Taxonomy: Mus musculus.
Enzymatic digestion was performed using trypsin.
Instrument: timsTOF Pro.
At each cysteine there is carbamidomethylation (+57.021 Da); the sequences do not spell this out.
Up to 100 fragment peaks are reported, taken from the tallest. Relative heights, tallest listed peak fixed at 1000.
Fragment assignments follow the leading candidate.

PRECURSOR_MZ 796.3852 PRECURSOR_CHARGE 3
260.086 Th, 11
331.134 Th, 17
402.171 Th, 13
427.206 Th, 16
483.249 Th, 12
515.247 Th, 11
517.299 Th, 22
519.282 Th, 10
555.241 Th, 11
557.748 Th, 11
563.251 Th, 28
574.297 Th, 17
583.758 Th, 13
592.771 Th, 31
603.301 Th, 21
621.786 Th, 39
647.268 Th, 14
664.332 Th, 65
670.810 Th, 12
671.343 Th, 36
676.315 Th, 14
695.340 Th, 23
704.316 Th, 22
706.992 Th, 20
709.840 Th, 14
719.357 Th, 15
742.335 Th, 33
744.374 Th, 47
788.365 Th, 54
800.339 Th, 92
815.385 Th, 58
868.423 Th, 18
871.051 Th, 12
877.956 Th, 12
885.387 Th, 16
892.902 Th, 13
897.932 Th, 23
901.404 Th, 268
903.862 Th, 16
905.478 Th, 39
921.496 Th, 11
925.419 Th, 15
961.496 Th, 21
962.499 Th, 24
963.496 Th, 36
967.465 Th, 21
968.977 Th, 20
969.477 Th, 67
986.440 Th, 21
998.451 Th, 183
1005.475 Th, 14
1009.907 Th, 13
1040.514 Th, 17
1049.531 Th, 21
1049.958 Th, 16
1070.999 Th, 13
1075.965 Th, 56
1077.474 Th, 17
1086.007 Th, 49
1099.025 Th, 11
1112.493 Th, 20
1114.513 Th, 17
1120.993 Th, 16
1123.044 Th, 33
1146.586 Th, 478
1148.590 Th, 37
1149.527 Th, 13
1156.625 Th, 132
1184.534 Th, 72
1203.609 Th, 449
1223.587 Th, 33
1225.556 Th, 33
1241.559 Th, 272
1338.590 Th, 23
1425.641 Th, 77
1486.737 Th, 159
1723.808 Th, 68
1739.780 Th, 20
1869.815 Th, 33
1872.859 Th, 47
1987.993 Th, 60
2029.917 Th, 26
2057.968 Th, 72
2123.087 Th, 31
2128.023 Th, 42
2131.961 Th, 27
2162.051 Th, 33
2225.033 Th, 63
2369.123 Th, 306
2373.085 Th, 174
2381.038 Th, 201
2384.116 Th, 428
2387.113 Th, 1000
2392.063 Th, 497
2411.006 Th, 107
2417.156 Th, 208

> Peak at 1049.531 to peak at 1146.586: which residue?
The spacing of 97.055 matches proline (P), whose residue mass is 97.053.

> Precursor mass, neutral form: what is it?
Result 2386.134 Da; calc: (m/z − 1.00728) × 3.

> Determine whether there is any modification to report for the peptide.
Yes. Modification entry: oxidation on M17.

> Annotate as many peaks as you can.
  1146.586 y11
  1203.609 y12
  1241.559 b11
  901.404 b8
  998.451 b9
  1486.737 y14
  1425.641 b13
  1184.534 b10
  1723.808 b16
  664.332 y6
  905.478 y8
  671.343 b6
  592.771 b10++
  2131.961 y20
  962.499 y9
  695.340 y13++
  704.316 b13-H2O++
  517.299 y5
  1049.531 y10

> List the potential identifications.
VREATNDDPWGPSGQLM[Oxidation]GEIAK
Confidence: 99%